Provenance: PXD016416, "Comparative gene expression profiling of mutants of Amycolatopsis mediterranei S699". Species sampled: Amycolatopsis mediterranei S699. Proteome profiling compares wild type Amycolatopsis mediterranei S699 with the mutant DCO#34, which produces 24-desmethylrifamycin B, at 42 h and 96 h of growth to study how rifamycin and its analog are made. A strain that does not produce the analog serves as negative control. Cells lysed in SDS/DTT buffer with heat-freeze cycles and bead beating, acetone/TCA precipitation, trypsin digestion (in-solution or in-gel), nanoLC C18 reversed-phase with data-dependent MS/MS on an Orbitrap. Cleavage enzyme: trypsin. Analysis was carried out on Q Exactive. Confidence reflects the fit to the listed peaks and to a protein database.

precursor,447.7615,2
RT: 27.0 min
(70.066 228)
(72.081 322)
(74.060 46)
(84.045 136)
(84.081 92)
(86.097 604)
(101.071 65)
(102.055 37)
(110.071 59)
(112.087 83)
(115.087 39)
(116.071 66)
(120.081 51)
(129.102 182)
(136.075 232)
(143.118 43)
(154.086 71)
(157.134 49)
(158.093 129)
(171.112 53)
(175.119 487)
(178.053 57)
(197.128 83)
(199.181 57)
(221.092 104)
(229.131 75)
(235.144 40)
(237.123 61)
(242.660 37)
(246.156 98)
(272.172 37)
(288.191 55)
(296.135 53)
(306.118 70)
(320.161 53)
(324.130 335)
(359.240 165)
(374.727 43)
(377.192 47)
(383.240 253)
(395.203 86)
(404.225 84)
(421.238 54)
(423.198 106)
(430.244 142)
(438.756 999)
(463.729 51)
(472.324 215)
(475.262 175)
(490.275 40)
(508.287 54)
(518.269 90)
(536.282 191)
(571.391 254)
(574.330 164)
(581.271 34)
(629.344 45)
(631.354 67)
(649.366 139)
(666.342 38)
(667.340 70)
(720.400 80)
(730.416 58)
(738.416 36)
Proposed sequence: EH[+57.0215]VLLAR (prob. 0.60)
Peaks accounted for:
72.08 → imm V
84.05 → imm E-H2O
86.10 → imm L/I
102.06 → a1
110.07 → imm H
112.09 → imm R-NH3
158.09 → y1-NH3
175.12 → y1
229.13 → y2-NH3
246.16 → y2
296.14 → a2
306.12 → b2-H2O
324.13 → b2
359.24 → y3
374.73 → y6-NH3++
383.24 → y6++
395.20 → a3
423.20 → b3
438.76 → precursor-H2O++
472.32 → y4
508.29 → a4
518.27 → b4-H2O
536.28 → b4
571.39 → y5
631.35 → b5-H2O
649.37 → b5
720.40 → b6